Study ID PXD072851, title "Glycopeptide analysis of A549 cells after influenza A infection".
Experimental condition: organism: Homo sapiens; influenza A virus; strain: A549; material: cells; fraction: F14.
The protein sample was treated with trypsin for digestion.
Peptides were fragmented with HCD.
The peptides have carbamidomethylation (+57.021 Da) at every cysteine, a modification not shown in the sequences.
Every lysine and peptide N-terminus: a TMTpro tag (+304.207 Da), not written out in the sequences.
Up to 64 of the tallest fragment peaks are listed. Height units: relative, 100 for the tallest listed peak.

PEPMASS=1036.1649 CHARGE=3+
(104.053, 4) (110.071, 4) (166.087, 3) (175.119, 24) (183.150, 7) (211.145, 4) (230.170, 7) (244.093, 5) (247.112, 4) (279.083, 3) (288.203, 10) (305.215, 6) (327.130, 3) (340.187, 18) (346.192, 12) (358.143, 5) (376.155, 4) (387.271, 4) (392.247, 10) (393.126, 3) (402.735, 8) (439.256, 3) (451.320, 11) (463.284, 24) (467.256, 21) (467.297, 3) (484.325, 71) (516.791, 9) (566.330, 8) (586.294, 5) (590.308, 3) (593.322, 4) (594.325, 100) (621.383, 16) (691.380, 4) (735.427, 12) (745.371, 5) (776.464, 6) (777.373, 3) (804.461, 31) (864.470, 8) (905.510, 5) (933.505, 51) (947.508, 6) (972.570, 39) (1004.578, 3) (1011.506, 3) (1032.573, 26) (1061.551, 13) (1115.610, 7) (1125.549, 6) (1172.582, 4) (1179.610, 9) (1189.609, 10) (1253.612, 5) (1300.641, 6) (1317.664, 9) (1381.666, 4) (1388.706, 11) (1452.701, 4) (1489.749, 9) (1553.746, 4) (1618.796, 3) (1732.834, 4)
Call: SAMPIEVM[Oxidation]MNETAQQNM[Oxidation]ENHPVIR [almost certain, 98%]
Elemental formula: C122[13C]7H213N35[15N]2O43S4
Matched intensity: 82%
Bond coverage: 21 of 23
Protein match: Cleavage stimulation factor subunit 1 (CSTF1, Q05048)
Species: Homo sapiens
Order not fixed by the main ion series: M9-E11
Peak identities:
(104.053, 4)(imm M) (110.071, 4)(imm H) (166.087, 3)(?) (175.119, 24)(y1) (183.150, 7)(int(PI-CO)) (211.145, 4)(int(PI)) (230.170, 7)(?) (244.093, 5)(int(NE)) (247.112, 4)(int(VM[Oxidation])) (279.083, 3)(int(M[Oxidation]M)) (288.203, 10)(y2) (305.215, 6)(cleaved tag) (327.130, 3)(?) (340.187, 18)(int(PIE)) (346.192, 12)(?) (358.143, 5)(int(EVM[Oxidation]-H2O)) (376.155, 4)(int(EVM[Oxidation])) (387.271, 4)(y3) (392.247, 10)(b1) (393.126, 3)(int(M[Oxidation]MN)) (402.735, 8)(?) (439.256, 3)(int(PIEV)) (451.320, 11)(?) (463.284, 24)(b2) (467.256, 21)(?) (467.297, 3)(y4-NH3) (484.325, 71)(y4) (516.791, 9)(?) (566.330, 8)(a3) (586.294, 5)(int(PIEVM[Oxidation])) (590.308, 3)(?) (593.322, 4)(?) (594.325, 100)(b3) (621.383, 16)(y5) (691.380, 4)(b4) (735.427, 12)(y6) (745.371, 5)(?) (776.464, 6)(a5) (777.373, 3)(y13 2+) (804.461, 31)(b5) (864.470, 8)(y7) (905.510, 5)(a6) (933.505, 51)(b6) (947.508, 6)(y8-CH4SO) (972.570, 39)(?) (1004.578, 3)(a7) (1011.506, 3)(y8) (1032.573, 26)(b7) (1061.551, 13)(y9-CH4SO) (1115.610, 7)(b8-CH4SO) (1125.549, 6)(y9) (1172.582, 4)(?) (1179.610, 9)(b8) (1189.609, 10)(y10-CH4SO) (1253.612, 5)(y10) (1300.641, 6)(?) (1317.664, 9)(y11-CH4SO) (1381.666, 4)(y11) (1388.706, 11)(y12-CH4SO) (1452.701, 4)(y12) (1489.749, 9)(y13-CH4SO) (1553.746, 4)(b11) (1618.796, 3)(y14-CH4SO) (1732.834, 4)(y15-CH4SO)